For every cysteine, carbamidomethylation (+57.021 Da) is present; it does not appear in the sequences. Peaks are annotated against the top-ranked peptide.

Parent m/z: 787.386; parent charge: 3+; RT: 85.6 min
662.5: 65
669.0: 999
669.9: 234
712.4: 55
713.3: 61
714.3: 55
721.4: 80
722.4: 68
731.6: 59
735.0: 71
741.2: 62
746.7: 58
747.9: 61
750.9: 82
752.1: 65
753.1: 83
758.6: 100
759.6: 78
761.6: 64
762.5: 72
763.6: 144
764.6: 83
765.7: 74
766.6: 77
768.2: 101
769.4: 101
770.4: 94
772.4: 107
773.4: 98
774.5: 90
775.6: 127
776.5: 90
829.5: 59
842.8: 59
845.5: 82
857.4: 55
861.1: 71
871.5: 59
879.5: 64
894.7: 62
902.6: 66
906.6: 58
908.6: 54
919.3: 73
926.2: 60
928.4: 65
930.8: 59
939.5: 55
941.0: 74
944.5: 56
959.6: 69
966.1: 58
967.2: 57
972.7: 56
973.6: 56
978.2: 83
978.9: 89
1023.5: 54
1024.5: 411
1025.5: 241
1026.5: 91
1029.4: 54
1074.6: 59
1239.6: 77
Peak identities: y10++ = 669.0, b9 = 1024.5, b9 iso1 = 1025.5, y9 = 1239.6, y6 = 928.4, y7 = 1029.4
Rank 1: LVCKSDASYPPITDWFWFK
Probability correct: 99%
Other contenders: none
PTMs: only the fixed ones
Calculated monoisotopic mass: 2359.1347 Da
Matched intensity: 30%
Cleavages seen: 4 of 18
Protein: Basigin (Bsg, P18572)
Position in protein: 240-258
Protein's organism: Mus musculus
Measured neutral mass: 2359.136 Da
Order taken from the database: L1-Y9, P11-I12, D14-K19

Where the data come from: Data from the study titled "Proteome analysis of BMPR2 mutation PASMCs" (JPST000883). The sample analysed here came from Mus musculus. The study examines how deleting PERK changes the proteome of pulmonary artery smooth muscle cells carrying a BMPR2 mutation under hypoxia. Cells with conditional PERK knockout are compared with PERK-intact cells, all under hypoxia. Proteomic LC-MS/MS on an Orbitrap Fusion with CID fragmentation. Sample details: material: pulmonary artery smooth muscle cells; genotype: BMPR2 mutant, PERK conditional knockout; treatment: hypoxia. Protease for the digest: trypsin. Instrument: Orbitrap Fusion ETD. Fragment tolerance: 0.5 m/z.